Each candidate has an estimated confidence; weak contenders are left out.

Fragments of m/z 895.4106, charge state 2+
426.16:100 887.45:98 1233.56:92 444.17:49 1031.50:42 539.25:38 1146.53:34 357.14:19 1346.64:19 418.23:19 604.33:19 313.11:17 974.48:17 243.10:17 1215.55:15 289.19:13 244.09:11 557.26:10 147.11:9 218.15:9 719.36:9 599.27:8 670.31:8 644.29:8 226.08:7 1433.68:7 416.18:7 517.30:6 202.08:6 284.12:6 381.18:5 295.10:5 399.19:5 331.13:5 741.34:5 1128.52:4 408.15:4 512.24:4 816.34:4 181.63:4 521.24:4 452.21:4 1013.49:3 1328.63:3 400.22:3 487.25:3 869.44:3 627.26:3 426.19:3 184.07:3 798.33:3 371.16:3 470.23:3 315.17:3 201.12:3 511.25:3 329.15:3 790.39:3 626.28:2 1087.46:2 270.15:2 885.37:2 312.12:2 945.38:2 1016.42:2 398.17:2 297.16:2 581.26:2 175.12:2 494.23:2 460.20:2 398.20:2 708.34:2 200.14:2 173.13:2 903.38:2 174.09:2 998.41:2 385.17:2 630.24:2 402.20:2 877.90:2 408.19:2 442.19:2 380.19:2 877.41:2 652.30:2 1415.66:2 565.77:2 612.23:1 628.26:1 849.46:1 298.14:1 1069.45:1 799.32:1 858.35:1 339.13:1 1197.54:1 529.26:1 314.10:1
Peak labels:
147.11,y1 +K
218.15,y2 +A
289.19,y3 +A
418.23,y4 +E
517.30,y5 +V
604.33,y6 +S
719.36,y7 +D
790.39,y8 +A
887.45,y9 +P
974.48,y10 +S
1031.50,y11 +G
1146.53,y12 +D
1233.56,y13 +S
1346.64,y14 +L
1433.68,y15 +S
243.10,b2 +[Acetyl]-AE
357.14,b3 +N
444.17,b4 +S
557.26,b5 +L
644.29,b6 +S
816.34,b8 +DG
903.38,b9 +S
200.14,y2-H2O
201.12,y2-NH3
400.22,y4-H2O
869.44,y9-H2O
1013.49,y11-H2O
1128.52,y12-H2O
1215.55,y13-H2O
1328.63,y14-H2O
1415.66,y15-H2O
708.34,y15-H2O++
339.13,b3-H2O
426.16,b4-H2O
539.25,b5-H2O
626.28,b6-H2O
627.26,b6-NH3
798.33,b8-H2O
799.32,b8-NH3
329.15,a3
416.18,a4
529.26,a5
174.09,NS-CO internal
184.07,NS-H2O internal
202.08,NS internal
226.08,EN-H2O internal
244.09,EN internal
284.12,PAD internal
297.16,NSL-H2O internal
313.11,ENS-H2O internal
315.17,NSL internal
331.13,ENS internal
371.16,SPAD internal
402.20,NSLS internal
470.23,PADSV internal
599.27,PADSVE internal
Suggested sequence: [Acetyl]-AENSLSDGSPADSVEAAK
ID confidence: 99%
Calculated mass: 1788.8014 Da | Share of listed intensity explained: 87% | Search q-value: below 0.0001 | Protein: Nucleosome assembly protein 1-like 4 (Nap1l4, A0A8C2MEZ2) | Protein positions: 2-19 | Taxon: Cricetulus griseus

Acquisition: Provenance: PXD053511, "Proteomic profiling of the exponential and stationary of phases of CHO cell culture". Sample: Cricetulus griseus. The sample: strain: CHO-K1GS (non-antibody producing); material: cell pellet; medium: CD FortiCHO with 4 mM L-glutamine; treatment: cycloheximide before harvest; dose: 100 µg/ml for 5 min; time: 96 h (exponential phase). Enzymatic digestion was performed using trypsin. The instrument in this experiment was Orbitrap Eclipse; ions were fragmented by HCD.